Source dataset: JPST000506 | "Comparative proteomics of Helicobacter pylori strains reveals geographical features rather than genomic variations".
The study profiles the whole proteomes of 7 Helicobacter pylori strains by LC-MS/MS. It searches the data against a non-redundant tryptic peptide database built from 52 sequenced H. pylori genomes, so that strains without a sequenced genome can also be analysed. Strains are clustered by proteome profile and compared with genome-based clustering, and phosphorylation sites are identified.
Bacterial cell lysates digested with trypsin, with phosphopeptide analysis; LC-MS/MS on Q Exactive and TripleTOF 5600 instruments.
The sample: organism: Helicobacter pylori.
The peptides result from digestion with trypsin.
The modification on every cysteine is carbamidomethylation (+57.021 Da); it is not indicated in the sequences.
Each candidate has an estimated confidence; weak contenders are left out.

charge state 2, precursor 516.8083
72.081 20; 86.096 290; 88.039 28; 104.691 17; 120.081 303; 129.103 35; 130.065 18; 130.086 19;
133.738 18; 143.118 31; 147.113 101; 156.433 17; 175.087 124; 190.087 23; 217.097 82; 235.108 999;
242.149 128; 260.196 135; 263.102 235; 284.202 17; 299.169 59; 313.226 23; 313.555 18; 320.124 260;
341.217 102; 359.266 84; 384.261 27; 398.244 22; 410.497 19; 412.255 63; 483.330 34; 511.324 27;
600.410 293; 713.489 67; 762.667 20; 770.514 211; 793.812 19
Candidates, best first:
1. DFGIGALVLK (prob. 99%)
Formula: C49H81N11O13
Error: +0.5 ppm
Intensity explained: 84%
Cleavages seen: 6 of 9
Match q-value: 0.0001
Species: Helicobacter pylori
Fragment annotation:
y1 +K: 147.11
y2 +L: 260.20
y3 +V: 359.27
y6 +GAL: 600.41
y7 +I: 713.49
y8 +G: 770.51
b2 +DF: 263.10
b3 +G: 320.12
y1-H2O: 129.10
y1-NH3: 130.09
a1: 88.04
a2: 235.11
internal IGA: 242.15
internal GIGA: 299.17
internal GALV: 341.22
immonium V: 72.08
immonium L/I: 86.10
immonium F: 120.08